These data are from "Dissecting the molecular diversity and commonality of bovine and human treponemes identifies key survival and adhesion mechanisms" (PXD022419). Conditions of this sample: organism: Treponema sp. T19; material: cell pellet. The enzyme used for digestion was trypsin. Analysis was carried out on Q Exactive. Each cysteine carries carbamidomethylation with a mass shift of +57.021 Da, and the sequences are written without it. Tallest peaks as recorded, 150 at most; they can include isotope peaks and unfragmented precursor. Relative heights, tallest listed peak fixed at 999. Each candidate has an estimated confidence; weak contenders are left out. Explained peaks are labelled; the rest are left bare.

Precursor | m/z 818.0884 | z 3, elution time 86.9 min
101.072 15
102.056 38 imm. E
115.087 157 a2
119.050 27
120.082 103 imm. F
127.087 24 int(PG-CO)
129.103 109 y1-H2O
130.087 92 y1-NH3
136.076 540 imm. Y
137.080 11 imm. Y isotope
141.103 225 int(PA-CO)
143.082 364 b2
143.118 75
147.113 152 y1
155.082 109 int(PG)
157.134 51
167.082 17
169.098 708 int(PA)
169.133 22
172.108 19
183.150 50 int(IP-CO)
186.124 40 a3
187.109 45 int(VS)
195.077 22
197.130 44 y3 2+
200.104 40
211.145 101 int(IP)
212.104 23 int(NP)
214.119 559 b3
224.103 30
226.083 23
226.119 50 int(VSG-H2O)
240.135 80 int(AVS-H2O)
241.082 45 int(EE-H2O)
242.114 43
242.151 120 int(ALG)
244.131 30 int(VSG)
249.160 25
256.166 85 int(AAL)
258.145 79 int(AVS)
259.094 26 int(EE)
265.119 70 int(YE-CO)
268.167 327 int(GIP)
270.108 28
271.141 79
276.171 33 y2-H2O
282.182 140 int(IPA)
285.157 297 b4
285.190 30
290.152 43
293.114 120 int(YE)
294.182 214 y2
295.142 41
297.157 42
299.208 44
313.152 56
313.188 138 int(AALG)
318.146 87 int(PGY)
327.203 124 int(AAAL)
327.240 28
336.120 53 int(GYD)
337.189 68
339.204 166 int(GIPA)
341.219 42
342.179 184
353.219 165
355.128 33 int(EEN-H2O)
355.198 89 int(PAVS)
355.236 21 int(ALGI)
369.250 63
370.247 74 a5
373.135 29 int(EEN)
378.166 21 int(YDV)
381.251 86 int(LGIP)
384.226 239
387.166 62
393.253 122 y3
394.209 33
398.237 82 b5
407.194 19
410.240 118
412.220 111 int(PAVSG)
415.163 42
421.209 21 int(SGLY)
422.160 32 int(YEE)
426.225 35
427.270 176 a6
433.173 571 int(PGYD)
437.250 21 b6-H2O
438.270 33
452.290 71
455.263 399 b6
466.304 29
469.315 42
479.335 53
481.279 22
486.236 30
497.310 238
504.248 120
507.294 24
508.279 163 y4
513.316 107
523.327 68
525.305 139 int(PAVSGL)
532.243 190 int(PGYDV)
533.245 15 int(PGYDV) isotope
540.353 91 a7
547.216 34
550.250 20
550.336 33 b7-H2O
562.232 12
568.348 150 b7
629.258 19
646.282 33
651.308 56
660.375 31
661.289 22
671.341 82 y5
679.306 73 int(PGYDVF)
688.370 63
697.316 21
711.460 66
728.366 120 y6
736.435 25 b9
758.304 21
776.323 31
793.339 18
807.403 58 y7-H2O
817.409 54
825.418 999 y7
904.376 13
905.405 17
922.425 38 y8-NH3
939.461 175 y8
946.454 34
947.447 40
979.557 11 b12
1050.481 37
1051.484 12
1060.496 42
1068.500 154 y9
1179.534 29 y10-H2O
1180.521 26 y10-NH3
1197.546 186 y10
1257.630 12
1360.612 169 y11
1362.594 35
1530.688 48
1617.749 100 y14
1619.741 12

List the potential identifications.
AAAALGIPAVSGLYEENPGYDVFK (very high, 99%)

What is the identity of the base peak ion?
m/z 825.418 is labelled y7, which refers to the last 7 residues (PGYDVFK), charge 1+.